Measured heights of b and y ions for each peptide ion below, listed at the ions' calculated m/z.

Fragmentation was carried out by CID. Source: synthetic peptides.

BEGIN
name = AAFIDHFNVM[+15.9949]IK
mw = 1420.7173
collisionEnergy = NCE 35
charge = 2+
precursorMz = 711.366
ProductMz height    label
=============================
260.1969  10        y2
290.1499  26        b3
403.2340  8         b4
407.2323  13        y3
452.7391  15        y7^2+
458.7192  1         b8^2+
506.3007  11        y4
508.2534  5         b9^2+
510.2526  23        y8^2+
518.2609  12        b5
566.7946  36        y9^2+
581.7711  13        b10^2+
620.3436  35        y5
638.3132  5         b11^2+
640.3288  100       y10^2+
655.3198  30        b6
675.8474  13        y11^2+
767.4120  49        y6
802.3882  28        b7
904.4709  73        y7
916.4312  16        b8
1015.4996 35        b9
1019.4979 88        y8
1132.5819 15        y9
1162.5350 29        b10
1275.6190 32        b11
1279.6504 4         y10
END

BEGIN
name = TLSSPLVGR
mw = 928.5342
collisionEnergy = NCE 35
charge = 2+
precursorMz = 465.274
ProductMz height    label
=============================
175.1190  1         y1
215.1390  37        b2
222.6501  1         y4^2+
232.1404  5         y2
271.1765  3         y5^2+
302.1711  5         b3
314.6925  1         y6^2+
331.2088  2         y3
358.2085  2         y7^2+
389.2031  3         b4
414.7505  1         y8^2+
444.2929  1         y4
486.2558  1         b5
541.3456  24        y5
599.3399  1         b6
628.3777  13        y6
698.4083  3         b7
715.4097  100       y7
755.4298  1         b8
828.4938  1         y8
END

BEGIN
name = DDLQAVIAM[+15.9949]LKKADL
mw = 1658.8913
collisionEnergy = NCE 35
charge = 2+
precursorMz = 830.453
ProductMz height    label
=============================
318.1660  1         y3
344.1452  7         b3
446.2609  17        y4
453.2599  1         y8^2+
472.2038  5         b4
509.8019  2         y9^2+
543.2409  28        b5
559.3361  1         y10^2+
574.3559  12        y5
642.3093  25        b6
658.8840  13        y12^2+
671.8736  2         b12^2+
687.4399  13        y6
707.3922  26        b13^2+
715.4260  51        y13^2+
755.3934  21        b7
764.9056  100       b14^2+
772.9395  29        y14^2+
834.4753  1         y7
905.5125  38        y8
973.4659  9         b9
1018.5966 46        y9
1086.5499 13        b10
1117.6649 22        y10
1188.7020 20        y11
1214.6449 3         b11
1316.7606 1         y12
1342.7399 4         b12
1413.7770 1         b13
END

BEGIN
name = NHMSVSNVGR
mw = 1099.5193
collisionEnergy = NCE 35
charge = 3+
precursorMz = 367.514
ProductMz height    label
=============================
166.1080  4         y3^2+
175.1190  8         y1
192.0784  2         b3^2+
223.1295  21        y4^2+
232.1404  91        y2
252.1091  7         b2
266.6455  76        y5^2+
285.1287  29        b5^2+
316.1797  5         y6^2+
328.6447  67        b6^2+
331.2088  43        y3
359.6957  9         y7^2+
383.1496  4         b3
385.6661  23        b7^2+
435.2003  100       b8^2+
445.2518  49        y4
463.7111  8         b9^2+
470.1816  21        b4
493.7455  23        y9^2+
532.2838  34        y5
569.2501  39        b5
631.3522  1         y6
656.2820  10        b6
718.3842  1         y7
770.3250  15        b7
END

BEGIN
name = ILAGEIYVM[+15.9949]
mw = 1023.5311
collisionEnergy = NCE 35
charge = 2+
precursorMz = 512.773
ProductMz height    label
=============================
166.0532  19        y1
227.1754  4         b2
265.1216  11        y2
298.2125  2         b3
355.2340  2         b4
428.1850  28        y3
484.2766  100       b5
541.2690  42        y4
597.3607  24        b6
670.3116  1         y5
727.3331  4         y6
760.4240  12        b7
798.3702  7         y7
859.4924  35        b8
911.4543  1         y8
END

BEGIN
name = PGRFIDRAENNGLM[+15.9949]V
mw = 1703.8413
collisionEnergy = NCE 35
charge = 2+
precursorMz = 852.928
ProductMz height    label
=============================
265.1216  1         y2
311.1826  4         b3
378.2057  1         y3
421.7352  1         b7^2+
435.2272  1         y4
457.2538  1         b8^2+
458.2510  2         b4
510.2506  1         y9^2+
521.7751  5         b9^2+
549.2701  2         y5
571.3351  4         b5
578.7965  5         b10^2+
635.8180  5         b11^2+
663.3130  6         y6
664.3287  9         b12^2+
686.3621  100       b6
720.8707  16        b13^2+
792.3557  1         y7
794.3884  21        b14^2+
804.4016  15        y14^2+
842.4631  2         b7
863.3928  1         y8
913.5002  4         b8
1019.4938 57        y9
1042.5428 10        b9
1134.5208 3         y10
1156.5858 1         b10
1247.6049 1         y11
1270.6287 1         b11
1327.6501 1         b12
1394.6732 2         y12
END

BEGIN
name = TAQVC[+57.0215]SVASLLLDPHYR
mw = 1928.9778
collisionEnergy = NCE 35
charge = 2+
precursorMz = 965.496
ProductMz height    label
=============================
301.1506  2         b3
338.1823  2         y2
400.2191  3         b4
475.2412  2         y3
557.3062  1         y9^2+
560.2497  1         b5
572.2939  100       y4
642.3589  2         y11^2+
647.2817  2         b6
687.3209  26        y5
746.3502  4         b7
765.8903  3         y13^2+
796.9087  1         b15^2+
800.4050  23        y6
815.4245  8         y14^2+
817.3873  6         b8
878.4404  3         b16^2+
879.4538  5         y15^2+
904.4193  5         b9
913.4890  33        y7
1017.5034 5         b10
1026.5731 12        y8
1113.6051 24        y9
1130.5874 11        b11
1184.6422 26        y10
1243.6715 22        b12
1283.7107 5         y11
1358.6985 13        b13
1370.7427 10        y12
1455.7512 1         b14
1530.7733 7         y13
1592.8101 3         b15
1629.8418 3         y14
1755.8734 3         b16
1757.9003 1         y15
1828.9374 1         y16
END

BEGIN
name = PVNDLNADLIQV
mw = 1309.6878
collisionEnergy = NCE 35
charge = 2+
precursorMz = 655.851
ProductMz height    label
=============================
197.1284  1         b2
246.1448  42        y2
311.1714  3         b3
359.2289  22        y3
426.1983  29        b4
472.3130  14        y4
539.2824  66        b5
587.3399  48        y5
724.3624  15        b7
772.4199  23        y7
839.3893  25        b8
885.5040  3         y8
952.4734  69        b9
1000.5309 2         y9
1065.5575 100       b10
1193.6161 4         b11
END

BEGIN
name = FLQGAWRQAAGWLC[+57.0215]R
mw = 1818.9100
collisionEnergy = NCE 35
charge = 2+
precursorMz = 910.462
ProductMz height    label
=============================
261.1598  3         b2
335.1496  7         y2
389.2183  14        b3
417.2080  2         y7^2+
430.2323  4         b7^2+
446.2398  6         b4
448.2337  27        y3
481.2373  1         y8^2+
494.2616  4         b8^2+
517.2769  14        b5
559.2878  10        y9^2+
565.2987  13        b10^2+
593.8094  16        b11^2+
634.3130  19        y4
652.3275  27        y10^2+
691.3344  74        y5
703.3562  11        b6
716.3568  49        y12^2+
743.3911  14        b13^2+
762.3716  76        y6
780.3860  37        y13^2+
823.4064  25        b14^2+
833.4087  93        y7
836.9281  31        y14^2+
859.4573  80        b7
961.4672  100       y8
987.5159  31        b8
1058.5530 57        b9
1129.5901 71        b10
1186.6116 50        b11
1303.6477 4         y10
1372.6909 53        b12
1374.6848 7         y11
1431.7063 3         y12
1485.7750 48        b13
1559.7648 3         y13
1645.8057 42        b14
1672.8489 1         y14
END

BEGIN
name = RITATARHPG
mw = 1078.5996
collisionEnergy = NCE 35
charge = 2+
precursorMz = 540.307
ProductMz height    label
=============================
173.0921  65        y2
310.1510  30        y3
319.6721  5         y6^2+
355.1906  3         y7^2+
371.2401  11        b3
385.7352  84        b7^2+
442.2773  20        b4
454.2647  92        b8^2+
502.7910  80        b9^2+
614.3621  31        b6
638.3369  37        y6
709.3740  32        y7
770.4631  100       b7
810.4217  11        y8
923.5057  69        y9
END

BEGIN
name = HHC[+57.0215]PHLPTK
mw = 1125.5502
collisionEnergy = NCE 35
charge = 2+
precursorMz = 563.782
ProductMz height    label
=============================
248.1605  2         y2
275.1251  37        b2
298.1818  12        y5^2+
345.2133  40        y3
346.7081  4         y6^2+
391.6794  7         b6^2+
426.7234  5         y7^2+
435.1558  11        b3
440.2057  7         b7^2+
458.2973  14        y4
490.7296  21        b8^2+
495.2529  100       y8^2+
532.2085  56        b4
595.3562  9         y5
669.2674  12        b5
692.4090  41        y6
782.3515  62        b6
852.4396  82        y7
980.4519  3         b8
989.4985  5         y8
END

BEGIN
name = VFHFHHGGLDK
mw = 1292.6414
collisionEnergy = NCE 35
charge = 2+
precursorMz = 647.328
ProductMz height    label
=============================
245.1370  1         y5^2+
247.1441  2         b2
262.1397  13        y2
334.6688  1         b5^2+
375.2238  2         y3
382.1959  1         y7^2+
384.2030  33        b3
403.1983  5         b6^2+
432.2453  7         y4
455.7301  3         y8^2+
460.2197  7         b8^2+
489.2667  21        y5
516.7618  7         b9^2+
524.2596  100       y9^2+
531.2714  11        b4
574.2752  55        b10^2+
597.7938  43        y10^2+
626.3256  32        y6
668.3303  10        b5
763.3846  33        y7
805.3893  16        b6
862.4107  5         b7
910.4530  37        y8
919.4322  6         b8
1032.5162 9         b9
1047.5118 8         y9
1147.5432 14        b10
1194.5803 1         y10
END